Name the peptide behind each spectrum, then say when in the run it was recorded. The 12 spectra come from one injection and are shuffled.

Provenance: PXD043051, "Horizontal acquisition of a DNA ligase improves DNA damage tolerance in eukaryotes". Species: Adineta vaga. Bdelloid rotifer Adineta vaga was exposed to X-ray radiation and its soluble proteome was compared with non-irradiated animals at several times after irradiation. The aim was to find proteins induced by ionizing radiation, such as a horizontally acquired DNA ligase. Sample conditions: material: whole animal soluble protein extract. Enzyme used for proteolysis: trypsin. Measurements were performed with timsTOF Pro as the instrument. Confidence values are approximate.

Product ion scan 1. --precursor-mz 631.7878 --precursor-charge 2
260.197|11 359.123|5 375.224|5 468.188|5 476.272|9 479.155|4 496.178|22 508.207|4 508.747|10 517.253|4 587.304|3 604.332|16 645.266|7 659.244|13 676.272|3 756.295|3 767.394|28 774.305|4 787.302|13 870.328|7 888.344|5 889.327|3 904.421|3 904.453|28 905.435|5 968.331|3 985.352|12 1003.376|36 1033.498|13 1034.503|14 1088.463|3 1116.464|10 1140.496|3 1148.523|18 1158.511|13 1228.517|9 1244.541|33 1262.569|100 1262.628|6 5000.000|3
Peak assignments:
1262.569,p
1003.376,b8
767.394,y6
904.453,y7
496.178,b4
1148.523,y9
604.332,y5
1034.503,y8 13C
1033.498,y8
659.244,b5
787.302,b6
260.197,y2
1116.464,b9
476.272,y4
375.224,y3
888.344,b7
359.123,b3
517.253,y8^2
508.207,int. YQTD
479.155,b4-NH3
587.304,y5-NH3
1088.463,a9
Best candidate: NDEHYQTDLK
Match probability: 0.99
Other candidates: none in contention
tR = 10.9 min

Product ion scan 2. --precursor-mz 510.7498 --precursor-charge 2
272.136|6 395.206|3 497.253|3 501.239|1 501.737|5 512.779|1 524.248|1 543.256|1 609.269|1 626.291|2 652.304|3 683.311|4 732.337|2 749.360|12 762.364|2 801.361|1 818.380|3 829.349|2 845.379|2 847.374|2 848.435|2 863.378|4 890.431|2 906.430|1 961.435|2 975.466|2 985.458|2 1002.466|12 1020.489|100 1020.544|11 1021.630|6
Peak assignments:
1020.489,p
749.360,y6
272.136,b2
683.311,b6
497.253,b4
395.206,y3
652.304,y5
626.291,b5
732.337,y6-NH3
829.349,b7-NH3
609.269,b5-NH3
524.248,y4
Best candidate: RDPQEGYR
Match probability: 0.99
Other candidates: none in contention
tR = 2.6 min

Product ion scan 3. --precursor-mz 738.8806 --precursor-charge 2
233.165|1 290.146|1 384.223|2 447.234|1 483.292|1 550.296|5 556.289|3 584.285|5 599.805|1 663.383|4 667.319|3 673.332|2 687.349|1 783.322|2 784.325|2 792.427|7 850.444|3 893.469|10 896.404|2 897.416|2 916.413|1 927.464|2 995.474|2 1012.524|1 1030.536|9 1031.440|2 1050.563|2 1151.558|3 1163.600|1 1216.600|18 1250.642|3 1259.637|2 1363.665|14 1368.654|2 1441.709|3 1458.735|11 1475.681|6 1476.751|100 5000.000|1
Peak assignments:
1476.751,p
1216.600,y10
1363.665,y11
893.469,y7
1030.536,y8
792.427,y6
550.296,y4
584.285,b5
663.383,y5
556.289,a5
667.319,b6-H2O
673.332,y11-H2O^2
927.464,b8
1012.524,y8-H2O
233.165,a2
447.234,y7^2
599.805,y10-H2O^2
290.146,y2
Best candidate: LFGEHTELFIDR
Match probability: 0.99
Other candidates: none in contention
Probably mixed in: NIVGVVLGC(+57.02)NNYR/2 at m/z 739.38, with b4 384.223, b5 483.292, y6 783.322, y7 896.404, y8 995.474, y10 1151.558
tR = 58.3 min

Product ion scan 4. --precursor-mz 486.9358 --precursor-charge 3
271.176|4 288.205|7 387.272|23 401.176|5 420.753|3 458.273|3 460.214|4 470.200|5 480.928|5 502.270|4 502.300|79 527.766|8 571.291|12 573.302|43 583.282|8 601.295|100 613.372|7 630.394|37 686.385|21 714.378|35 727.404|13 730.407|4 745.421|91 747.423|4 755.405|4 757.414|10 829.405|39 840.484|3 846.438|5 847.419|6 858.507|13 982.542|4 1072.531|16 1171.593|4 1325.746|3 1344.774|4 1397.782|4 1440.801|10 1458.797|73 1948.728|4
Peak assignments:
601.295,b5
745.421,y6
502.300,y4
1458.797,p
573.302,a5
829.405,b7
630.394,y5
714.378,b6
387.272,y3
686.385,a6
1072.531,b9
727.404,y6-H2O
858.507,y7
583.282,b5-H2O
527.766,b9-H2O^2
613.372,y5-NH3
288.205,y2
470.200,b4-H2O
401.176,b3
480.928,p-H2O^3
271.176,y2-NH3
1171.593,b10
1325.746,y11-H2O
420.753,y7-H2O^2
Best candidate: DRESLIDKDVIR
Match probability: 0.99
Other candidates: none in contention
tR = 32.8 min

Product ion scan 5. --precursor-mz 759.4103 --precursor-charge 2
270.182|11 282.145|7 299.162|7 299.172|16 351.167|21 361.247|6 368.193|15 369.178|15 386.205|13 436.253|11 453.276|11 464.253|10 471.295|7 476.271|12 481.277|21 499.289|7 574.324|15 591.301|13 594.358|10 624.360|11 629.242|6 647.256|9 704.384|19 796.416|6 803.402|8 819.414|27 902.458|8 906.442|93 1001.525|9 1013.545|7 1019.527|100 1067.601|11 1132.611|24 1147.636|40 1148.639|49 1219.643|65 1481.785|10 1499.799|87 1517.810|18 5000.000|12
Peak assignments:
1019.527,y9
906.442,y8
1219.643,y11
819.414,y7
1132.611,y10
481.277,b5-H2O
704.384,y6
1517.810,p
299.172,b3
368.193,b4-H2O
369.178,b4-NH3
591.301,y5
386.205,b4
476.271,y4
594.358,b6-H2O
1001.525,y9-H2O
282.145,b3-NH3
499.289,b5
471.295,a5
796.416,b8-H2O
361.247,y3
Best candidate: QGISIISDIDDTIK
Match probability: 0.99
Other candidates: none in contention
tR = 75.2 min

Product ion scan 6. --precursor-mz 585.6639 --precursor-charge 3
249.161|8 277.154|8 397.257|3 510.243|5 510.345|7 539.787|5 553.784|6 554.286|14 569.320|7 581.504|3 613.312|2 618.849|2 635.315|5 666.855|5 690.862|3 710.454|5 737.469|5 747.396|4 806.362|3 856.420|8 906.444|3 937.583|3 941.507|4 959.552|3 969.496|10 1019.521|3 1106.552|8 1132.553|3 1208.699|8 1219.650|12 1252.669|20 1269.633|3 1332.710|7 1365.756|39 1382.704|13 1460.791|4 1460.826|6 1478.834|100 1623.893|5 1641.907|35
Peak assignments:
1478.834,y12
1365.756,y11
1641.907,y13
1252.669,y10
1382.704,b11
277.154,b2
249.161,a2
510.345,y4
569.320,y9^2
1460.826,y12-H2O
737.469,y6
1623.893,y13-H2O
1132.553,b9
Best candidate: LYLLDRDENIHLLK
Match probability: 0.99
Other candidates: none in contention
tR = 59.7 min

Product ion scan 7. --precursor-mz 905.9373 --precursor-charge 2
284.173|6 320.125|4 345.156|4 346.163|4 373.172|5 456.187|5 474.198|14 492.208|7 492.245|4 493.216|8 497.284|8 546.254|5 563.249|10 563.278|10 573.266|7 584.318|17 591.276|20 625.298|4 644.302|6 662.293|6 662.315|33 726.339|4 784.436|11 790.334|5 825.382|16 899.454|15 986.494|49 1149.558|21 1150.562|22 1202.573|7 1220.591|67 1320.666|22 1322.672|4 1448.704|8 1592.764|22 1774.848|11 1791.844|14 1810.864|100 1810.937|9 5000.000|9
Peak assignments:
1810.864,p
1220.591,y11
986.494,y9
662.315,b7
1592.764,y15
1150.562,y10 13C
1149.558,y10
591.276,b6
584.318,y5
825.382,b8
899.454,y8
474.198,b5-H2O
784.436,y7
497.284,y4
1448.704,y13
573.266,b6-H2O
492.208,b5
1202.573,y11-H2O
284.173,y2
644.302,b7-H2O
373.172,int. GSEV
345.156,b4-H2O
Best candidate: AFGSEVAYSDSLSNVHK
Match probability: 0.99
Other candidates: none in contention
tR = 41.6 min

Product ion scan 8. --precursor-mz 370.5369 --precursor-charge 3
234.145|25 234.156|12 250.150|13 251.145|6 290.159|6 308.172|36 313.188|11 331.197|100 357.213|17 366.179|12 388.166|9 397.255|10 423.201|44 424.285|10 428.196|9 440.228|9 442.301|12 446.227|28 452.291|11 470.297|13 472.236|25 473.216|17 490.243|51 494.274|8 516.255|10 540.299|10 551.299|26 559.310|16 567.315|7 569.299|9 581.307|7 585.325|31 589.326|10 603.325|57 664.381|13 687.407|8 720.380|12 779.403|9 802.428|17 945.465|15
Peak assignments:
331.197,y3
423.201,b4
308.172,b3
446.227,y4
551.299,b5
234.145,y2
802.428,y7
357.213,int. LDK
559.310,y5
470.297,int. LDKL
664.381,b6
366.179,int. HLD
313.188,y3-H2O
779.403,b7
494.274,int. HLDK
687.407,y6
290.159,b3-H2O
Best candidate: GHLDKLDPSK
Match probability: 0.98
Other candidates: none in contention
tR = 8.4 min

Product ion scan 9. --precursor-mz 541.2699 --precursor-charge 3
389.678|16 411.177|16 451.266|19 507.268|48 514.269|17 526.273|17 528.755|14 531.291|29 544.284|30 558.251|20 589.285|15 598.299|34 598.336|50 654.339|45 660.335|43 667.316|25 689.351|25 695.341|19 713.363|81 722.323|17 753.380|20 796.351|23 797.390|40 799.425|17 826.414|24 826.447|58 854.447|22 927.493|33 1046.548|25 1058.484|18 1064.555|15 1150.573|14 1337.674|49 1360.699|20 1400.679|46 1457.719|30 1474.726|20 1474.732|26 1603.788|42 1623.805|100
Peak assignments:
713.363,y5
826.447,y6
598.336,y4
1337.674,y10
660.335,y10-H2O^2
927.493,y7
1046.548,y8-H2O
796.351,b6
558.251,b4
1474.726,y11
451.266,y3
389.678,b6-H2O^2
1064.555,y8
Best candidate: FHC(+57.02)LHTLDFLYR
Match probability: 0.99
Other candidates: none in contention
tR = 55.9 min

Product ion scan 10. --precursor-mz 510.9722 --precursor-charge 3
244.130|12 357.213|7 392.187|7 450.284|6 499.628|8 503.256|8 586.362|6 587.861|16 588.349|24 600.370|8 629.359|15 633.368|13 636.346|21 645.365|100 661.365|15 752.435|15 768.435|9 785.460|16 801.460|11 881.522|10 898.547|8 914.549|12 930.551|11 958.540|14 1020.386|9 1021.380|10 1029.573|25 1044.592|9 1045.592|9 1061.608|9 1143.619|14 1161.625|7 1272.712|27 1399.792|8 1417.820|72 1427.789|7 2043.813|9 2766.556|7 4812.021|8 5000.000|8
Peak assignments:
645.365,y11^2
1417.820,y12
1272.712,y11-NH3
785.460,y7
587.861,y10^2
629.359,y6
633.368,b5
244.130,y2-NH3
881.522,y8-NH3
1061.608,y9
1045.592,y9-NH3 13C
768.435,y7-NH3
1044.592,y9-NH3
898.547,y8
1399.792,y12-H2O
600.370,b10^2
357.213,b3
Best candidate: LKDLYIRPSLANK
Match probability: 0.99
Other candidates: none in contention
tR = 33.7 min

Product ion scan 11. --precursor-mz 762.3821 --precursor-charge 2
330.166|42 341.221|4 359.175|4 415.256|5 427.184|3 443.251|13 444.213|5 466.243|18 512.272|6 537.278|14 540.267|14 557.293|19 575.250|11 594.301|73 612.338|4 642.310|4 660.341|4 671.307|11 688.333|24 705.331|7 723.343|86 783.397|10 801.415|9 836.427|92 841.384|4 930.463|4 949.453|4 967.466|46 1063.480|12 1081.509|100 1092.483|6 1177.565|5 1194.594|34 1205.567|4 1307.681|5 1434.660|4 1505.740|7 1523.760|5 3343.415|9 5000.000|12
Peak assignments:
1081.509,y10
836.427,y8
723.343,y7
594.301,y6
967.466,y9
330.166,b3
1194.594,y11
688.333,b6
557.293,b5
466.243,y4
540.267,b5-NH3
537.278,y5
443.251,b4
671.307,b6-NH3
801.415,b7
705.331,y7-H2O
415.256,a4
1177.565,y11-NH3
1307.681,y12
1523.760,p
660.341,a6
930.463,b8
949.453,y9-H2O
341.221,int. IIN
359.175,int. INM
Best candidate: TDIINMLEGAGFSR
Match probability: 0.99
Other candidates: none in contention
tR = 84.3 min

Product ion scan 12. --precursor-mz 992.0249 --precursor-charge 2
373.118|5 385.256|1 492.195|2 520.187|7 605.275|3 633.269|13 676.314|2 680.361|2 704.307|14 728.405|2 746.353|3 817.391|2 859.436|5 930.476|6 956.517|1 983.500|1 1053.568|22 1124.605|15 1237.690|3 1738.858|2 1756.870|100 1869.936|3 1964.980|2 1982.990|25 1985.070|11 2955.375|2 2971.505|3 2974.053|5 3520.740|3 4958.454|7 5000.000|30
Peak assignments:
1756.870,y15
1053.568,y9
1124.605,y10
704.307,int. PC(+57.02)DFIA
633.269,int. PC(+57.02)DFI
520.187,int. PC(+57.02)DF
930.476,b8
859.436,b7
373.118,int. PC(+57.02)D
746.353,b6
1237.690,y11
1869.936,y16
1738.858,y15-H2O
728.405,y6
983.500,p-NH3^2
385.256,y3
956.517,y8
Best candidate: LIPC(+57.02)DFIAPVETQNPIR
Match probability: 0.99
Other candidates: none in contention
tR = 77.7 min